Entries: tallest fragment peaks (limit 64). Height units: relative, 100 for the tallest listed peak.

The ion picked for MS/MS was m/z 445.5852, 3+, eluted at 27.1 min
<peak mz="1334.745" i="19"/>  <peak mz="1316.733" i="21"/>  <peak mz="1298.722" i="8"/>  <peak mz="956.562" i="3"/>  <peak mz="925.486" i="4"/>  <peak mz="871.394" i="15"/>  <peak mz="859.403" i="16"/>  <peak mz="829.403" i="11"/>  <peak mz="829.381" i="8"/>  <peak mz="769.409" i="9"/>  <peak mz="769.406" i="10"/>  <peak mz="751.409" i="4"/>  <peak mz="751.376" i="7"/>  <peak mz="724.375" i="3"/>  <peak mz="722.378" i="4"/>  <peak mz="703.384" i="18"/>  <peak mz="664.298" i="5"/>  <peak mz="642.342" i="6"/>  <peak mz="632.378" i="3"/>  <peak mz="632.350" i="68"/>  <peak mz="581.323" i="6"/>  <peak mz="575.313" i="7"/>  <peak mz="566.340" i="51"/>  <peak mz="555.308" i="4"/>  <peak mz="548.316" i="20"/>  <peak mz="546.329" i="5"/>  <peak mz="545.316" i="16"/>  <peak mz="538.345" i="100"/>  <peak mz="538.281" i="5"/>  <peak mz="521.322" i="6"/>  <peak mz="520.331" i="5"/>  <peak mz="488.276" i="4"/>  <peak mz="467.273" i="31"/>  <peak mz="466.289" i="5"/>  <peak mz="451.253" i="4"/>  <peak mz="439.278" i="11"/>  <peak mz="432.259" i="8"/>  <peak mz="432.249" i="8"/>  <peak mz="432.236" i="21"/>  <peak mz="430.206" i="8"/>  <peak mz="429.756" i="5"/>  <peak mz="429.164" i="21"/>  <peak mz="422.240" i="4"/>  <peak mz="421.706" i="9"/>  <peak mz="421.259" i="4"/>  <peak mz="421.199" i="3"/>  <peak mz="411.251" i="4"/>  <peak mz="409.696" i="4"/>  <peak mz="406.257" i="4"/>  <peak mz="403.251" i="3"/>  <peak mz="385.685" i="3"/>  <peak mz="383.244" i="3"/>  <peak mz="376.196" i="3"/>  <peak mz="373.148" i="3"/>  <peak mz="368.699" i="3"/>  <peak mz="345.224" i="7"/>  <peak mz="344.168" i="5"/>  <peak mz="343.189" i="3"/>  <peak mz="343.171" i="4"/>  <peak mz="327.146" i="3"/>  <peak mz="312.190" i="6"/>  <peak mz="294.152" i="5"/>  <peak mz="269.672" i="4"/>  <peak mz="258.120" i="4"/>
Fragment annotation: y3 (432.24) | y4 (545.32) | y5 (632.35) | y6 (769.41) | y8 (925.49) | b5 (467.27) | b6 (566.34) | y2-H2O (343.19) | y2-NH3 (344.17) | y6-H2O (751.41) | y6-H2O++ (376.20) | b3-NH3 (294.15) | a5 (439.28) | a6 (538.35) | precursor (1334.75)
Candidate peptides:
  RPGVGVHSLAWR (99%)
Modified residues: none
Matched intensity: 51%
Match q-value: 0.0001
Precursor neutral mass: 1333.734 Da

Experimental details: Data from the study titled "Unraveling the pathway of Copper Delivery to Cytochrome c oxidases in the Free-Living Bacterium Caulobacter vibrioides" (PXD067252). The specimen is from Caulobacter vibrioides NA1000. Recorded for this sample: strain: NA1000; material: whole cells. Digested with trypsin. Mass spectrometer: timsTOF Pro.